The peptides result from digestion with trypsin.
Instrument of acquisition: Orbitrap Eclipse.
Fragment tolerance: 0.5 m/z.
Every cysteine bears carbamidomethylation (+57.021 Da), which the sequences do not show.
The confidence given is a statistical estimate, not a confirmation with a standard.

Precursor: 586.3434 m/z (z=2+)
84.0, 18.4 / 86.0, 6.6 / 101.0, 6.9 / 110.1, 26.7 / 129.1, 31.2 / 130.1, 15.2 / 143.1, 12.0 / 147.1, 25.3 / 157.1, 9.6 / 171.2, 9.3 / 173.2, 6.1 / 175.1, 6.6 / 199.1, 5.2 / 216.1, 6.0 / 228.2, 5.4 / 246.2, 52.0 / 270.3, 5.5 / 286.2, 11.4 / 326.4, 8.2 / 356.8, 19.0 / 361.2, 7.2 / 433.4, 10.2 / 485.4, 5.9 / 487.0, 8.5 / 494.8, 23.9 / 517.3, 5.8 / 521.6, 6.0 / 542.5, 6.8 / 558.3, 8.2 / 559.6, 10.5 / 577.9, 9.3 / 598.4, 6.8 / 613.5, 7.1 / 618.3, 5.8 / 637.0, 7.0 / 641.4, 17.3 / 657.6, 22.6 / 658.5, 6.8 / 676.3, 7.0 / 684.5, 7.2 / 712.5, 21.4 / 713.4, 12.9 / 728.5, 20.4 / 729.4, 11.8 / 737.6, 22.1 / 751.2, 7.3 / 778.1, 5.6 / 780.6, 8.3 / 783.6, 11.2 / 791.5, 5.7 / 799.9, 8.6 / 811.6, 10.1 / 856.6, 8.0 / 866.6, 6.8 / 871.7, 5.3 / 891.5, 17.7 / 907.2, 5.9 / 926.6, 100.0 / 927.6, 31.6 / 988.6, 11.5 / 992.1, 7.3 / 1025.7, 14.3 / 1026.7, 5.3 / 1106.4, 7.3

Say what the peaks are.
86.0  Imm-L/I
129.1  a1 or y1-H2O
147.1  y1
228.2  y2-H2O
246.2  y2
356.8  b8^2
361.2  y3
485.4  b5
641.4  b7
684.5  a8
712.5  b8
713.4  b8 13C
811.6  b9
926.6  b10
927.6  b10 13C
1025.7  b11
1026.7  b11 13C

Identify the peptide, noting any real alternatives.
RGGITGVAVDVK (confidence 99%)

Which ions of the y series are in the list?
y1, y2 and y3.